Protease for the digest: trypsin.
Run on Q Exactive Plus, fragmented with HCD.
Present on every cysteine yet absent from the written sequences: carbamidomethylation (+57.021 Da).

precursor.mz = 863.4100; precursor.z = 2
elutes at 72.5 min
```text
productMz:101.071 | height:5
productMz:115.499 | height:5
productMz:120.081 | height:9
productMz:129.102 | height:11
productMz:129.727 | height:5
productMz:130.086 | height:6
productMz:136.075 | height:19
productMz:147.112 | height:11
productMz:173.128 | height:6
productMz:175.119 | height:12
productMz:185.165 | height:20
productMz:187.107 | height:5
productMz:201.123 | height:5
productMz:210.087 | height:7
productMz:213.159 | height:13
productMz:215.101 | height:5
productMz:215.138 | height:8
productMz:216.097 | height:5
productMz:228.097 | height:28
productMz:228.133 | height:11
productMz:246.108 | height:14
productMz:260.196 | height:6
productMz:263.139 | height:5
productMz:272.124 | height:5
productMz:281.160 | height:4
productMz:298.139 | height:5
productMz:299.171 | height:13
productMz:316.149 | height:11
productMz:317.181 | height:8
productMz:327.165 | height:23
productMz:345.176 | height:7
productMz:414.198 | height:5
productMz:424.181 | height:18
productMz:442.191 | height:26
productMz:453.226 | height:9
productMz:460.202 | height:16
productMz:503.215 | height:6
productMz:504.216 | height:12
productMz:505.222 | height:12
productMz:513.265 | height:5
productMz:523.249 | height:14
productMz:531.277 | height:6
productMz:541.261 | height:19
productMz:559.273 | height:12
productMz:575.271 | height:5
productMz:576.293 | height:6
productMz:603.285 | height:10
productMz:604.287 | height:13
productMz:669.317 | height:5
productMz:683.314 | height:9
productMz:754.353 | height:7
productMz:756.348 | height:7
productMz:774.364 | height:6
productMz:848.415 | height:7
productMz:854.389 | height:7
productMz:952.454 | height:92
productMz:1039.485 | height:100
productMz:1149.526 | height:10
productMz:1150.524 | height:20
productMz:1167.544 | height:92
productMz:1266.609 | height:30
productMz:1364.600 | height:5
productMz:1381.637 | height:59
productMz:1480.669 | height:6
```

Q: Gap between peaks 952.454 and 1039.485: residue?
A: Taking the difference yields 87.031, in agreement with serine (S), residue mass 87.032.

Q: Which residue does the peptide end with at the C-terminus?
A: R, arginine.

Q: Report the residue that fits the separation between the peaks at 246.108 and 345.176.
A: Delta = 99.068; match: valine (V) (residue mass 99.068).

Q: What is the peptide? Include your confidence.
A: GSTVDVQSPTATEFMR
Probability correct: 0.99
Runners-up: none

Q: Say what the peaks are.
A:
ion	m/z
y1	175.119
y3	453.226
y5	683.314
y6	754.353
y8	952.454
y9	1039.485
y10	1167.544
y11	1266.609
y12	1381.637
b3	246.108
b4	345.176
b5	460.202
b6	559.273
b8	774.364
y10-H2O	1149.526
y10-NH3	1150.524
y10-H2O²⁺	575.271
y12-NH3	1364.600
b3-H2O	228.097
b4-H2O	327.165
b5-H2O	442.191
b6-H2O	541.261
b7-H2O	669.317
b8-H2O	756.348
a4	317.181
a6	531.277
int TV-CO	173.128
int VD-CO	187.107
int TV	201.123
int VD	215.101
int QS	216.097
int VQ	228.133
int TVD-H2O	298.139
int TVD	316.149
int QSPT	414.198
imm Q	101.071
imm F	120.081

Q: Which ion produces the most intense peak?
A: m/z 1039.485 is labelled y9, which refers to the last 9 residues (SPTATEFMR), charge 1+.

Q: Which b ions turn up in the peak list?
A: b3, b4, b5, b6 and b8.